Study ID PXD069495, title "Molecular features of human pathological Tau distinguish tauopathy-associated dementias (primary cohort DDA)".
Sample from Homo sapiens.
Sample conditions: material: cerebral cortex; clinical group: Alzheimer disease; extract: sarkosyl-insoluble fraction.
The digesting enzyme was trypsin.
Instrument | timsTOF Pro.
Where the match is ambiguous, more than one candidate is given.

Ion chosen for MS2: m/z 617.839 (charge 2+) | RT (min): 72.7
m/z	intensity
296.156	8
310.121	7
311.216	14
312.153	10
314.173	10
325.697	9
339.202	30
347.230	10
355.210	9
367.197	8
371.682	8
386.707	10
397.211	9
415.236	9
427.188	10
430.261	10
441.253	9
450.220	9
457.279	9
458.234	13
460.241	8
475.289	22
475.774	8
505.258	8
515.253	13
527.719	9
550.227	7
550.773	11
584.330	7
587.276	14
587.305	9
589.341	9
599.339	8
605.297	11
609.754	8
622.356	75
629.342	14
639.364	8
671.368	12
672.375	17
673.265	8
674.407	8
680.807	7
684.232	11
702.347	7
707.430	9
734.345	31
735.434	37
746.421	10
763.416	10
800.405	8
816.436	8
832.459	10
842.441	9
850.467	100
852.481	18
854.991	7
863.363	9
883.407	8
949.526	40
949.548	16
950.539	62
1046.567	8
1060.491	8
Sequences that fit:
1. EGVVDIFQTVK: almost certain
Mods: none
Formula: C56H91N13O18
Calculated monoisotopic mass: 1233.6605 Da
Share of listed intensity explained: 34%
Cleavages seen: 6 of 10
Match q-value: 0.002
Precursor neutral mass: 1233.663 Da
Peptide ends: one end was not made by the enzyme
Fragment assignments:
int VVD 314.17
y3+ 347.23
b4-H2O+ 367.20
y4-H2O+ 457.28
y4+ 475.29
y5+ 622.36
y6+ 735.43
y7-H2O+ 832.46
y7+ 850.47
y8+ 949.53